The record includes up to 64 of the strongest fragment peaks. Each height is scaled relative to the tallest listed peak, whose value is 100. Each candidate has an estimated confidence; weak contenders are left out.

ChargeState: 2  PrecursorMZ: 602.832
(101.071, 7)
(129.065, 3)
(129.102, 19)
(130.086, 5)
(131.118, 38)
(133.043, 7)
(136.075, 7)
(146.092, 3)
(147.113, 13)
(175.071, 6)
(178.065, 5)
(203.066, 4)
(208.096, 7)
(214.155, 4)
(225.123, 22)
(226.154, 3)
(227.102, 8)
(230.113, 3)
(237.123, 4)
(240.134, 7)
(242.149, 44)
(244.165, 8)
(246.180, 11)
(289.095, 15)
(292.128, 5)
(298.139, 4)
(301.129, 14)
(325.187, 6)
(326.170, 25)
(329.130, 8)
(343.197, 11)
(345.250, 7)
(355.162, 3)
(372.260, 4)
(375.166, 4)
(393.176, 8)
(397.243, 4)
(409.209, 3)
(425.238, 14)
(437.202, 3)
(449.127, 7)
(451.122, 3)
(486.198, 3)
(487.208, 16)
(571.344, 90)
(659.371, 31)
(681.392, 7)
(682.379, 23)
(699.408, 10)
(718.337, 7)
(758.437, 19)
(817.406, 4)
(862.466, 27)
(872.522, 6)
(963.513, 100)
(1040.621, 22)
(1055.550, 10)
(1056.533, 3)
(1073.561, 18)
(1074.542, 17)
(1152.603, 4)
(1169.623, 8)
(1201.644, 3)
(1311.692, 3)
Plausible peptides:
1. LQTYQPEVVK (0.99)
Modifications: none; Molecular formula: C55H89N13O17; Explained intensity: 64%; Bonds covered: 7 of 9; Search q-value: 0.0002; Precursor neutral mass: 1203.649 Da; Order not fixed by the main ion series: L1-Q2, P6-E7
Fragment ions: 147.113 [y1], 246.180 [y2], 345.250 [y3], 571.344 [y5], 699.408 [y6], 862.466 [y7], 963.513 [y8], 242.149 [b2], 343.197 [b3], 129.102 [y1-H2O], 130.086 [y1-NH3], 681.392 [y6-H2O], 682.379 [y6-NH3], 1073.561 [y9-H2O], 1074.542 [y9-NH3], 225.123 [b2-NH3], 325.187 [b3-H2O], 326.170 [b3-NH3], 214.155 [a2], 227.102 [PE internal], 230.113 [QT internal], 292.128 [YQ internal], 355.162 [QPE internal], 375.166 [QTY-H2O internal], 393.176 [QTY internal], 425.238 [PEVV internal], 101.071 [Imm-Q], 136.075 [Imm-Y]

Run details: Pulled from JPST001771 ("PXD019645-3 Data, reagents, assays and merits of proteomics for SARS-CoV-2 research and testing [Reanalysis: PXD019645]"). Recorded for this sample: material: cells. The digesting enzyme was trypsin. Instrument = Orbitrap Fusion Lumos.